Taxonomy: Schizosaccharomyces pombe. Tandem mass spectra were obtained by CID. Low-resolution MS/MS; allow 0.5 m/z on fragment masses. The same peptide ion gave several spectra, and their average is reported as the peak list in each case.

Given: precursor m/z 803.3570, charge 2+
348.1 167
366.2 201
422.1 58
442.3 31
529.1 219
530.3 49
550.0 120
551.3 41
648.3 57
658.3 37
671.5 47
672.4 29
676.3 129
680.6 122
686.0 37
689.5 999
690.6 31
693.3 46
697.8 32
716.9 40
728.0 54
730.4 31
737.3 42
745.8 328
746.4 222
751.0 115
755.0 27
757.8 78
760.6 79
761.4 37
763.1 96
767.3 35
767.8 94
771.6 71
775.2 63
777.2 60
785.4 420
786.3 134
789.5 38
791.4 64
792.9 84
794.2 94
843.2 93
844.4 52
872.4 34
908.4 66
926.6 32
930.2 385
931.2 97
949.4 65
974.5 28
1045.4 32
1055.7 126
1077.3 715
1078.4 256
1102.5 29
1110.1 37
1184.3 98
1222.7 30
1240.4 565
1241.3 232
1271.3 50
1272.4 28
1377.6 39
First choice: DIHYFSYEESSTK, near certain, 99%
Modifications: none; Elemental formula: C72H100N16O26; Monoisotopic mass: 1604.6995 Da; Intensity explained: 64%; Protein match: Uncharacterized protein C21B10.02 (SPBC21B10.02, Q9USW0); Taxon: Schizosaccharomyces pombe
Fragment ions: y(11)++ at 689.5, y(9)+ at 1077.3, y(10)+ at 1240.4, y(8)+ at 930.2, y(12)++ at 745.8, y(9)+ M+1 at 1078.4, y(10)+ M+1 at 1241.3, b(4)+ at 529.1, b(3)+ at 366.2, b(3)-H2O+ at 348.1, b(5)+ at 676.3, b(9)+ at 1184.3, y(8)+ M+1 at 931.2, b(6)+ at 763.1, p-H2O++ at 794.2, y(7)+ at 843.2, b(7)-H2O+ at 908.4, y(4)+ at 422.1, a(5)+ at 648.3, b(10)+ at 1271.3, y(5)+ at 551.3, y(11)+ at 1377.6, b(5)-H2O+ at 658.3, b(10)+ M+1 at 1272.4